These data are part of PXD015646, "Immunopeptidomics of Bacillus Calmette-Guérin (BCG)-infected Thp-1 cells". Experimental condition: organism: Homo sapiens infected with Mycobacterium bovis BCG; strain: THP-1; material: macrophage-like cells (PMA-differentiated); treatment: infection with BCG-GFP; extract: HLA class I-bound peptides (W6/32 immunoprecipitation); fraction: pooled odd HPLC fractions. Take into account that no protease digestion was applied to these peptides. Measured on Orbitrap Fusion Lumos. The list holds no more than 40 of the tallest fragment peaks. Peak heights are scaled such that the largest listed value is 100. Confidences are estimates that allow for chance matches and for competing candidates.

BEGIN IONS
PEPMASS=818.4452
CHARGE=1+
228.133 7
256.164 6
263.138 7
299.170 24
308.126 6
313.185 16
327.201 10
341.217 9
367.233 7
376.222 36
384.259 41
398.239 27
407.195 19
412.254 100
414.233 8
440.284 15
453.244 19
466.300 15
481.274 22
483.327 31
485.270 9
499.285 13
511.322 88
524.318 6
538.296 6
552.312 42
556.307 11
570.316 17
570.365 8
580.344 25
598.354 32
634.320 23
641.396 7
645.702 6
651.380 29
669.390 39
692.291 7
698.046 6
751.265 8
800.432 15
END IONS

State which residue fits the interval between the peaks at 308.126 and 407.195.
The residue mass of valine (V) is 99.068, which matches the gap of 99.069.

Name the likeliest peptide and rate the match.
LAAGVVSAM (95%)

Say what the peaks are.
412.254 b5; 511.322 b6; 384.259 a5; 669.390 b8; 598.354 b7; 483.327 a6; 651.380 b8-H2O; 580.344 b7-H2O; 299.170 int(AAGV); 634.320 y7; 407.195 y4; 313.185 b4; 800.432 precursor-H2O; 327.201 int(AGVV); 228.133 int(AGV); 641.396 a8; 308.126 y3; 256.164 b3